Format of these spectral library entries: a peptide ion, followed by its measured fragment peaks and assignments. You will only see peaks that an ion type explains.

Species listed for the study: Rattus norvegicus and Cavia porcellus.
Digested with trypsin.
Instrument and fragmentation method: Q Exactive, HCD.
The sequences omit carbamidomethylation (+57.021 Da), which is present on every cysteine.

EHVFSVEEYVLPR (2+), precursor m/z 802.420
```text
> mz=120.081 int=0.74 imm F
> mz=136.076 int=0.66 imm Y
> mz=158.093 int=0.22 y1-NH3
> mz=175.120 int=0.74 y1
> mz=249.099 int=0.83 b2-H2O
> mz=267.110 int=1.00 b2
> mz=272.174 int=0.20 y2
> mz=348.166 int=0.18 b3-H2O
> mz=366.178 int=0.57 b3
> mz=647.389 int=0.14 y5
> mz=776.427 int=0.18 y6
> mz=905.477 int=0.23 y7
> mz=1004.547 int=0.26 y8
> mz=1091.575 int=0.31 y9
> mz=1238.646 int=0.54 y10
> mz=1337.713 int=0.19 y11
> mz=1338.710 int=0.20 y11+i
```
Est. probability: 0.99

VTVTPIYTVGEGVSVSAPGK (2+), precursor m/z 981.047
```text
> mz=136.077 int=0.22 imm Y
> mz=147.114 int=0.16 y1
> mz=155.083 int=0.08 int PG
> mz=169.098 int=0.07 int AP
> mz=171.114 int=0.07 int TP-CO
> mz=173.130 int=0.27 a2
> mz=183.114 int=0.29 b2-H2O
> mz=183.151 int=0.42 int PI-CO
> mz=187.073 int=0.07 int GE
> mz=199.109 int=0.08 int TP
> mz=201.125 int=0.58 b2
> mz=204.136 int=0.16 y2
> mz=211.146 int=0.37 int PI
> mz=226.120 int=0.10 int APG
> mz=244.095 int=0.06 int GEG
> mz=258.147 int=0.07 int TVG
> mz=282.183 int=0.44 b3-H2O
> mz=284.162 int=0.19 y3-NH3
> mz=301.189 int=1.00 y3
> mz=302.172 int=0.12 int TVT
> mz=312.195 int=0.09 int TPI
> mz=343.164 int=0.08 int VGEG
> mz=372.227 int=0.18 y4
> mz=374.210 int=0.25 int PIY
> mz=383.234 int=0.07 b4-H2O
> mz=401.245 int=0.14 b4
> mz=459.261 int=0.29 y5
> mz=475.260 int=0.18 int TPIY
> mz=558.329 int=0.10 y6
> mz=574.331 int=0.10 int PIYTV
> mz=631.346 int=0.08 int PIYTVG
> mz=645.363 int=0.24 y7
> mz=801.455 int=0.23 y9
> mz=930.501 int=0.07 y10
> mz=987.518 int=0.40 y11
> mz=1086.588 int=0.12 y12
> mz=1187.636 int=0.18 y13
> mz=1350.700 int=0.14 y14
> mz=1560.834 int=0.12 y16
```
Est. probability: 0.99

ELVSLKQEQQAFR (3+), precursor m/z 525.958
```text
> mz=120.081 int=1.00 imm F
> mz=158.093 int=0.17 y1-NH3
> mz=175.120 int=0.73 y1
> mz=215.140 int=0.52 a2
> mz=225.124 int=0.12 b2-H2O
> mz=243.134 int=0.16 b2
> mz=322.189 int=0.11 y2
> mz=393.224 int=0.13 y3
> mz=521.287 int=0.10 y4
> mz=649.344 int=0.10 y5
> mz=889.420 int=0.10 y7-NH3
> mz=906.447 int=0.23 y7
```
Est. probability: 0.99